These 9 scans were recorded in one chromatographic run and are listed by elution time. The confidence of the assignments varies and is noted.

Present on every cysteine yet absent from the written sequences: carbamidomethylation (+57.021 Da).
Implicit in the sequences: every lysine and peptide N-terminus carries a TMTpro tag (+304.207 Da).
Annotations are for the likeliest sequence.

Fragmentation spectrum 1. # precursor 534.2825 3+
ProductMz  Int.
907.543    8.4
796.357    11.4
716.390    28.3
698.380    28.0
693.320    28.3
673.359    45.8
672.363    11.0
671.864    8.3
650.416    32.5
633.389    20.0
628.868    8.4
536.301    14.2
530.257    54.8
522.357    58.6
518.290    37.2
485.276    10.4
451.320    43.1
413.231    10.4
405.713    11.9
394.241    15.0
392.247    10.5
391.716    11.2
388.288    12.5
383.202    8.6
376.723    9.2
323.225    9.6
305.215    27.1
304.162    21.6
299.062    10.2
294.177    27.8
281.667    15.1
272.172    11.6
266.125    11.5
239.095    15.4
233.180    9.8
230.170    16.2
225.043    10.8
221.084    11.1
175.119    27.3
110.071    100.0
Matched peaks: y1 +K at 451.320, y2 +A at 522.357, y3 +Q at 650.416, y4²⁺ +H at 394.241, b1 +S at 392.247, y3-NH3 at 633.389, b3-H3PO4 at 518.290, b5-H3PO4 at 716.390, b5-H2O at 796.357, int. HQ at 266.125, H immonium at 110.071, cleaved tag at 305.215
Best hit: SGS[Phospho]PTHQAK
Confidence in the match: likely, 75%
Not ruled out: SGSPT[Phospho]HQAK (long shot, 25%)
Localization is not certain.

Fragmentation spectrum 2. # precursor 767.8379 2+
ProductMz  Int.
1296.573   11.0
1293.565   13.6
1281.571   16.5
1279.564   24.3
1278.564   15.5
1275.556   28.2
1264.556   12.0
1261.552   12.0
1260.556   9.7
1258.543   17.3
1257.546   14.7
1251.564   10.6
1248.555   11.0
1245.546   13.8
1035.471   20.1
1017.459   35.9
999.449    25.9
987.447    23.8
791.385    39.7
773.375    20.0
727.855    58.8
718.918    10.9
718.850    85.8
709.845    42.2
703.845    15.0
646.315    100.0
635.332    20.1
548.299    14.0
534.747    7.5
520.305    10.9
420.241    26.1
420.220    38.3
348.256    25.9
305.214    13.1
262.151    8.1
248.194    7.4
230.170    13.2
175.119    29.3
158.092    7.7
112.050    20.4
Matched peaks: y1 +R at 175.119, y2 +S at 262.151, y4 +SA at 420.220, y6 +PE at 646.315, b1 +D at 420.241, b3 +GA at 548.299, b4 +S at 635.332, y1-NH3 at 158.092, y11-H3PO4 at 1017.459, b6-H3PO4 at 791.385, a3 at 520.305, prec-H3PO4²⁺ at 718.850, cleaved tag at 305.214
Best hit: DGASSS[Phospho]PESASR
Confidence in the match: very likely, 85%
Not ruled out: DGASS[Phospho]SPESASR (long shot, 15%)
Localization is not certain.

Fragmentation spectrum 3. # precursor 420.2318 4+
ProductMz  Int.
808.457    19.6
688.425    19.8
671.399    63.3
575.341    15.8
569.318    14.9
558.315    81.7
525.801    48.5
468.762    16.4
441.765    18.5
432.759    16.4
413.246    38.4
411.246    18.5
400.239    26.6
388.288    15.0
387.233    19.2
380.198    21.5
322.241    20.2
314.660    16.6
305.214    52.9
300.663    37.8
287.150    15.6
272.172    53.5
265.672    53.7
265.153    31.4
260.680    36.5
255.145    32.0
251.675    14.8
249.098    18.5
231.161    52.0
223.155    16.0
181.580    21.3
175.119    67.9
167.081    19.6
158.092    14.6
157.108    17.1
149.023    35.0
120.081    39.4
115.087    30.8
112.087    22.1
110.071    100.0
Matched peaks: y1 +R at 175.119, y2 +P at 272.172, y4 +FR at 575.341, y5 +L at 688.425, y6²⁺ +H at 413.246, y8²⁺ +PQ at 525.801, b1²⁺ +R at 231.161, b2²⁺ +S[Phospho] at 314.660, y1-H2O at 157.108, y1-NH3 at 158.092, y2-NH3 at 255.145, y3-NH3 at 411.246, y4-NH3 at 558.315, y5-NH3 at 671.399, y6-NH3 at 808.457, y7-NH3²⁺ at 468.762, b2-H3PO4²⁺ at 265.672, H immonium at 110.071, R-NH3 immonium at 112.087, F immonium at 120.081, cleaved tag at 305.214
Best hit: RS[Phospho]PQHLFRPR
Confidence in the match: near certain, 99%
Not ruled out: none

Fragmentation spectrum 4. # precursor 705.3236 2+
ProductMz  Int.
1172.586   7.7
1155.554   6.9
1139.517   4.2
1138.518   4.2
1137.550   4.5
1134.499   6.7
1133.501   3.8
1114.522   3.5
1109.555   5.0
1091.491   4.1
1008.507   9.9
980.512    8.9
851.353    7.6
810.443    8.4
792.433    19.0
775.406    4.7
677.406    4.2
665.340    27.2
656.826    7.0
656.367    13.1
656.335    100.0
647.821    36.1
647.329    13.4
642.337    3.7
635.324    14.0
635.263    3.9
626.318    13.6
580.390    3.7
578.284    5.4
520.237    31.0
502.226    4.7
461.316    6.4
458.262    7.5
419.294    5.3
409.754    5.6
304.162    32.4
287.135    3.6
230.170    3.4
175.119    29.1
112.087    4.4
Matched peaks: y1 +R at 175.119, y2 +E at 304.162, y4 +SE at 520.237, y5 +D at 635.263, b1 +R at 461.316, y2-NH3 at 287.135, y4-H2O at 502.226, y7-H3PO4 at 851.353, b3-H3PO4 at 677.406, b4-H3PO4 at 792.433, b6-H3PO4 at 1008.507, b7-H3PO4 at 1137.550, a2 at 580.390, prec-H3PO4²⁺ at 656.335, R-NH3 immonium at 112.087
Best hit: RFS[Phospho]DSEER
Confidence in the match: near certain, 98%
Not ruled out: none

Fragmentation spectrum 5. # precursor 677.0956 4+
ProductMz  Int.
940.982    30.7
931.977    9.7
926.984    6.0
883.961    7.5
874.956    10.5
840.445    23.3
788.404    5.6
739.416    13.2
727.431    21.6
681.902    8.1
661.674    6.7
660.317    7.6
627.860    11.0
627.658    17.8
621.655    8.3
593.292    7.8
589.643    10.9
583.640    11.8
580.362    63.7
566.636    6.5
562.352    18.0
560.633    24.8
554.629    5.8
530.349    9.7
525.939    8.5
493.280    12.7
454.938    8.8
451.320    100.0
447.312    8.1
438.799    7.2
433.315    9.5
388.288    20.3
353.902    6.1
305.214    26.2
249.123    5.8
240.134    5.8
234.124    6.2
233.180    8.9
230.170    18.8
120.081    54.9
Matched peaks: y1 +K at 451.320, y2 +E at 580.362, y3 +F at 727.431, b2²⁺ +RK at 447.312, b8²⁺ at 788.404, b8³⁺ at 525.939, b10³⁺ +SD at 593.292, b12³⁺ +SN at 660.317, y2-H2O at 562.352, b2-NH3²⁺ at 438.799, b4-H3PO4²⁺ at 530.349, b7-H3PO4²⁺ at 681.902, b8-H3PO4²⁺ at 739.416, b10-H3PO4²⁺ at 840.445, b11-H3PO4²⁺ at 883.961, b12-H3PO4²⁺ at 940.982, F immonium at 120.081, cleaved tag at 305.214
Best hit: RKPS[Phospho]TSDDSDSNFEK
Confidence in the match: very likely, 85%
Not ruled out: RKPSTS[Phospho]DDSDSNFEK (long shot, 5%)
Localization is not certain.

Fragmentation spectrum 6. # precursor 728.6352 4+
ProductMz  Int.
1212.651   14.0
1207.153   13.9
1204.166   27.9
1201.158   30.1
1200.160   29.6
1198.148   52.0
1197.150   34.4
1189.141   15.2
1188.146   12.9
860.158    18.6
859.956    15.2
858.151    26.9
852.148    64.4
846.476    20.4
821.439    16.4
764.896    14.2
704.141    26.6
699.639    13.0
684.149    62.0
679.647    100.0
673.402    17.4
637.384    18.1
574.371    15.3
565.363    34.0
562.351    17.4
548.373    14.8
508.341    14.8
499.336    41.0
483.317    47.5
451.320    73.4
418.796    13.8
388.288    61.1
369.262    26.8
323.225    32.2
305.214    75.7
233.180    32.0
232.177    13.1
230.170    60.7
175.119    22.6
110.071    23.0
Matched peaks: y1 +K at 451.320, y2 +G at 508.341, y3 +G at 565.363, y4²⁺ +K at 499.336, b1²⁺ +K at 369.262, b2²⁺ +V at 418.796, b3²⁺ +E at 483.317, b5-H3PO4²⁺ at 574.371, prec-H3PO4⁴⁺ at 704.141, cleaved tag at 305.214
Best hit: KVELS[Phospho]ES[Phospho]EEDKGGK
Confidence in the match: near certain, 99%
Not ruled out: none

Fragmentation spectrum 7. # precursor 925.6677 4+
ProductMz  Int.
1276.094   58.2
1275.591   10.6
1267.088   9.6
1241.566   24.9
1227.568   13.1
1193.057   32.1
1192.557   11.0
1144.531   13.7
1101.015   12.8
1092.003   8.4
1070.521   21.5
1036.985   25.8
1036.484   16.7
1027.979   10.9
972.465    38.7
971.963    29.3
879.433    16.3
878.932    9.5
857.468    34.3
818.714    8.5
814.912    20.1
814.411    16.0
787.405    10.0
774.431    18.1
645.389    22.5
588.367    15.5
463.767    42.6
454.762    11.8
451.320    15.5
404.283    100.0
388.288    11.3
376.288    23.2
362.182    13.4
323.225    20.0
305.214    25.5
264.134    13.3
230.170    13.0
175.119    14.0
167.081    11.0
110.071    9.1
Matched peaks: y1 +R at 175.119, y8 at 787.405, y11 +PGE at 1070.521, y17²⁺ at 814.411, y18²⁺ +E at 878.932, y20²⁺ +GE at 971.963, y21²⁺ +E at 1036.484, y24²⁺ +PSQ at 1192.557, b1 +V at 404.283, b3 +PS at 588.367, b4 +G at 645.389, b5 +E at 774.431, y21-NH3²⁺ at 1027.979, y22-NH3²⁺ at 1092.003, y26-H3PO4²⁺ at 1275.591, b6-H3PO4 at 857.468, a1 at 376.288, cleaved tag at 305.214, y17²⁺ 13C at 814.912, y18²⁺ 13C at 879.433, y20²⁺ 13C at 972.465, y21²⁺ 13C at 1036.985
Best hit: VPSGET[Phospho]PPS[Phospho]PSQEGEEGSGLSRPGEAGLGGQER
Confidence in the match: very likely, 85%
Not ruled out: none

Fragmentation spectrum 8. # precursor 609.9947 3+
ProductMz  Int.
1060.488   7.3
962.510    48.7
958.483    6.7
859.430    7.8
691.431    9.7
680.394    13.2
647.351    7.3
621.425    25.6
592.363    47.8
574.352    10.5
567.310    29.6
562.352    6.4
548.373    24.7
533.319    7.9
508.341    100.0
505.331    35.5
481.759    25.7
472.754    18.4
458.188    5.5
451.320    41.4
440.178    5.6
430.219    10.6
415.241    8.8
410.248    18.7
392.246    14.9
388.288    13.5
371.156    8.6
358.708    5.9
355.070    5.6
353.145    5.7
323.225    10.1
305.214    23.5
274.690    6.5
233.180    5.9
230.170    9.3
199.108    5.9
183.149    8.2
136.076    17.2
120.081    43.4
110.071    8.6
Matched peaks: y1 +K at 451.320, y2 +G at 508.341, y3 +L at 621.425, b1 +S at 392.246, b2 +L at 505.331, b3 +S at 592.363, b4 +V at 691.431, b7 +S[Phospho]SD at 1060.488, b3-H2O at 574.352, b7-H3PO4 at 962.510, F immonium at 120.081, cleaved tag at 305.214
Best hit: SLSVS[Phospho]SDFLGK
Confidence in the match: toss-up, 50%
Not ruled out: SLSVSS[Phospho]DFLGK (toss-up, 45%)
Localization is not certain.

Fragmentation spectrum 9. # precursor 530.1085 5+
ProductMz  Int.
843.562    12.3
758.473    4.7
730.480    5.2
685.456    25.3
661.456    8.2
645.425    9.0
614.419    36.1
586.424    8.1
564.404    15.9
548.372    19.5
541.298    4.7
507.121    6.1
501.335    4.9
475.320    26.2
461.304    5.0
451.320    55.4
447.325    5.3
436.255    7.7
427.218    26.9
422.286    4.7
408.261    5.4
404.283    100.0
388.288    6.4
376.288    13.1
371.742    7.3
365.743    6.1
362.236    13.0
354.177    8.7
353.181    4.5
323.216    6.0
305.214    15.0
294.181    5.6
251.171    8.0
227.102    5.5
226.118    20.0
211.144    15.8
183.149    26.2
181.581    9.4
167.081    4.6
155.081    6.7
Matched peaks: y1 +K at 451.320, y2 +L at 564.404, y3 +P at 661.456, b1 +V at 404.283, b2 +P at 501.335, b3 +L at 614.419, b4 +A at 685.456, y4-H3PO4 at 730.480, y4-H3PO4²⁺ at 365.743, y5-H3PO4 at 843.562, y5-H3PO4²⁺ at 422.286, a1 at 376.288, a3 at 586.424, int. PL-CO at 183.149, int. PL at 211.144, int. PQ at 226.118, int. PQQ at 354.177, int. PITD at 427.218, cleaved tag at 305.214
Best hit: VPLAPITDPQQLQLS[Phospho]PLK
Confidence in the match: near certain, 99%
Not ruled out: none

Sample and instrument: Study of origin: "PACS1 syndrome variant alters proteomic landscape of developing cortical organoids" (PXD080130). Species sampled: Homo sapiens. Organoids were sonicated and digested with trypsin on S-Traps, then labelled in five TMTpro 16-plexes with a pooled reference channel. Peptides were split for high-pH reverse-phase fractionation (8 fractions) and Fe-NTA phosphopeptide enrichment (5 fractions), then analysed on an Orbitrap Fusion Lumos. Sample conditions: material: cortical organoids. The proteins were cleaved with trypsin. Which instrument and fragmentation? Orbitrap Fusion Lumos and HCD.